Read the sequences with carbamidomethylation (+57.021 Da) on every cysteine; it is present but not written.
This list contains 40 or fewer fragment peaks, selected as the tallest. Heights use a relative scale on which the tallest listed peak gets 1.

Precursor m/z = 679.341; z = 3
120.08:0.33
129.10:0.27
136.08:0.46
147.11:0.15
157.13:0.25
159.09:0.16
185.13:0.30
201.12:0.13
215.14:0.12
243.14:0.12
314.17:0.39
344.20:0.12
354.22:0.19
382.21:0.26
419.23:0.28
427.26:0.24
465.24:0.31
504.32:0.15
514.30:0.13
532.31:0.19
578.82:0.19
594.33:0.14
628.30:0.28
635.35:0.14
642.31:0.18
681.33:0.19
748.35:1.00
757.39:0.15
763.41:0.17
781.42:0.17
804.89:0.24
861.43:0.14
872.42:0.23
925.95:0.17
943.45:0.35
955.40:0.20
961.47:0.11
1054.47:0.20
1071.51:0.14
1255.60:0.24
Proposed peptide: GGPGLGTIQPSQADYFQATK
Estimated confidence: good, 90%
Mods: none | Chemical formula: C90H138N24O30 | Monoisotopic mass: 2035.0011 Da | Order not fixed by the main ion series: G1-L5, G6-Q9, P10-S11, F16-T19
Peak identities:
imm. Y	136.08
y8+	943.45
imm. F	120.08
y11++	628.30
y1-H2O+	129.10
b5+	382.21
y11+	1255.60
y7+	872.42
a5+	354.22
b9-H2O+	763.41
b9+	781.42
y6+	757.39
y1+	147.11
y9+	1071.51
b8-H2O+	635.35
y5+	594.33

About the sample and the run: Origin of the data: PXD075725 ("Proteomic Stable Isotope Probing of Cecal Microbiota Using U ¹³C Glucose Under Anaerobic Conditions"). Experimental condition: organism: mouse cecal microbiota; treatment: 100% U-13C glucose labelling; medium: deoxygenated M9 medium with 0.3 g/L sodium thioglycolate; setting: anaerobic incubation. Peptides were generated by digestion with trypsin. The instrument was Orbitrap Fusion Lumos, and the fragmentation method was HCD.